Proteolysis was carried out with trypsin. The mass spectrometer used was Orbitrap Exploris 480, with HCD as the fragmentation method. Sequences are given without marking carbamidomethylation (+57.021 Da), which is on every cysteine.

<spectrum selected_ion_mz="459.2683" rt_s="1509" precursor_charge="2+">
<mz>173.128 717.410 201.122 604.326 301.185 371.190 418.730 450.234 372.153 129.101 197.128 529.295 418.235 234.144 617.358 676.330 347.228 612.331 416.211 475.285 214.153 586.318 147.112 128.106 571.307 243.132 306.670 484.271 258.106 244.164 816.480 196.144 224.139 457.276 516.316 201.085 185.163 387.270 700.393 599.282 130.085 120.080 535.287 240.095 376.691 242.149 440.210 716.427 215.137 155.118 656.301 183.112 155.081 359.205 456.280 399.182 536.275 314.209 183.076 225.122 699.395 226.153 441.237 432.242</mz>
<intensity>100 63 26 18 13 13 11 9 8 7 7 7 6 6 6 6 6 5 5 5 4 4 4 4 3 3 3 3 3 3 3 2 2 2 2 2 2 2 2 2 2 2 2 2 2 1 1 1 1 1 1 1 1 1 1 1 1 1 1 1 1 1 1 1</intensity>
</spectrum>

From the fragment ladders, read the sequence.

The precursor ion at m/z 459.2683 carries charge 2+, so its neutral mass is 916.522 Da.

y fragments, read from the C-terminus, starting with one water and one proton (19.018):
y1 147.112: +128.094 = K
y2 234.144: +87.032 = S
y3 347.228: +113.084 = L/I
y4 475.285: +128.057 = Q
y5 604.326: +129.041 = E
y6 717.410: +113.084 = L/I
y7 816.480: +99.070 = V
MH+ exceeds the last y ion by 101.05, corresponding to T

From a start of one proton (1.007), the b ions read from the N-terminal end:
b2 201.122: +200.115 = a gap, perhaps L/I + S, or T + V
b3 314.209: +113.087 = L/I
b5 571.307: +257.098 = a gap, perhaps A + W, or C(+57.02) + P, or E + Q
Last b -> MH+ - H2O (whole peptide): 328.21 = a gap, not read here

Peptide: TVIEQLSK | calculated mass: 916.523 Da. The ladders do not distinguish L from I.

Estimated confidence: 99%
Ions assigned: 147.112: y1, 234.144: y2, 347.228: y3, 475.285: y4, 604.326: y5, 717.410: y6, 359.205: y6++, 816.480: y7, 201.122: b2, 314.209: b3, 571.307: b5, 129.101: y1-H2O, 130.085: y1-NH3, 457.276: y4-H2O, 586.318: y5-H2O, 699.395: y6-H2O, 183.112: b2-H2O, 173.128: a2, 214.153: internal QL-CO, 215.137: internal IE-CO, 225.122: internal IE-H2O, 240.095: internal EQ-H2O, 242.149: internal QL, 243.132: internal IE, 258.106: internal EQ, 371.190: internal IEQ, 484.271: internal IEQL